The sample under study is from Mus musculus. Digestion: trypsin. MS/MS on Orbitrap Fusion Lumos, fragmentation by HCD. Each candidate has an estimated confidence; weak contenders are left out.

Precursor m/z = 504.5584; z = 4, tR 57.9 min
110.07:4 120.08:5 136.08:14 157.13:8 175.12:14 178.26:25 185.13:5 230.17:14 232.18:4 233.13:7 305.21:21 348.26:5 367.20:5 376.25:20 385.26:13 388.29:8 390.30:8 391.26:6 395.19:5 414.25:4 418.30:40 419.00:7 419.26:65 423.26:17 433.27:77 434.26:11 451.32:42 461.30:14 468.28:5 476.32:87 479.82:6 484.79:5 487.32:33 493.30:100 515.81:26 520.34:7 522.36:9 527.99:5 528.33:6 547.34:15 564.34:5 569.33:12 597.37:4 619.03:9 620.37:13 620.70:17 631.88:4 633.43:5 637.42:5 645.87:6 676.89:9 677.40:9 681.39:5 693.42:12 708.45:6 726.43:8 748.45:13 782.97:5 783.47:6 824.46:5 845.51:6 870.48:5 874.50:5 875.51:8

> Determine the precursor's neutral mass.
First m/z − 1.00728, then × 4: 2014.204 Da.

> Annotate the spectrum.
immonium Y 136.08
y1 175.12
cleaved tag 305.21
y3 385.26
b1 434.26
y8-NH3^2+ 484.79
y8^2+ 493.30
b6^2+ 515.81
y13^3+ 527.99
y13^3+ isotope 528.33
b2 547.34
b7^2+ 564.34
y5-NH3 637.42
b8^2+ 645.87
y11-NH3^2+ 676.89
y11-NH3^2+ isotope 677.40
b9^2+ 681.39
y6-NH3 708.45
y12-NH3^2+ 726.43
y13-NH3^2+ 782.97
y13-NH3^2+ isotope 783.47

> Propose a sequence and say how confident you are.
1. [+304.2071]-EIVIRDPYALRPLR, secure

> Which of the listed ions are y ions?
y1, y3, y8 and y13.

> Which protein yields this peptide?
Phosphorylase b kinase gamma catalytic chain, skeletal muscle/heart isoform (Phkg1, P07934), residues 331 to 344.

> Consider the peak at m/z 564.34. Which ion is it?
You are looking at b7^2+ at m/z 564.34, which corresponds to the first 7 residues (EIVIRDP), charge 2+.